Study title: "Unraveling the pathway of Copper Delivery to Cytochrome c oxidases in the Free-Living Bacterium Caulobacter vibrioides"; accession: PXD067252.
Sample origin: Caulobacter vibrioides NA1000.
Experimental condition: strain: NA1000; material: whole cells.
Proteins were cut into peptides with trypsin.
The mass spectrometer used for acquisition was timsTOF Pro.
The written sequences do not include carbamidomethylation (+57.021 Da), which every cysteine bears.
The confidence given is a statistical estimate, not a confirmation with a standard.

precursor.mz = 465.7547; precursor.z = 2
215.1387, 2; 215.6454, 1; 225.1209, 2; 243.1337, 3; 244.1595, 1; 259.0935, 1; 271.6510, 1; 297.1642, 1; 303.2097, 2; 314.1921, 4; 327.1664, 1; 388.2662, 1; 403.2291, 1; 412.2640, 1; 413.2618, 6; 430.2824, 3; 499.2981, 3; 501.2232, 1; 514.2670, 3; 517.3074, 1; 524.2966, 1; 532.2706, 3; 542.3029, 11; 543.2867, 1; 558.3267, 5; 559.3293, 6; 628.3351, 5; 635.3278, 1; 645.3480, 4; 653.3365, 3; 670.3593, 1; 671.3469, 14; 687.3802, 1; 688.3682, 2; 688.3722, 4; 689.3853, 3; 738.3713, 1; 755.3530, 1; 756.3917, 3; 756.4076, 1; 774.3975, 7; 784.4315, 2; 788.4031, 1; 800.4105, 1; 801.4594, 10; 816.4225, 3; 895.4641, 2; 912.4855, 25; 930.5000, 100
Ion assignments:
a2	215.1387
b2-H2O	225.1209
b2	243.1337
y4-NH3(2+)	271.6510
y2-NH3	314.1921
y3-NH3	413.2618
y3	430.2824
b4	501.2232
y4-NH3	542.3029
y4	559.3293
y5-H2O	670.3593
y5-NH3	671.3469
y5	688.3722
b6-H2O	738.3713
b6	756.3917
y6-NH3	784.4315
y6	801.4594
precursor	930.5000
Proposed peptides:
* ELEEVRR, 0.99
Chemical formula: C38H67N13O14 | Mass error: +1.9 ppm | Share of listed intensity explained: 66% | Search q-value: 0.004 | Protein match: GTPase HflX (hflX, A0A0H3C7H6) | Location: 193-199 | Order taken from the database: V5-R6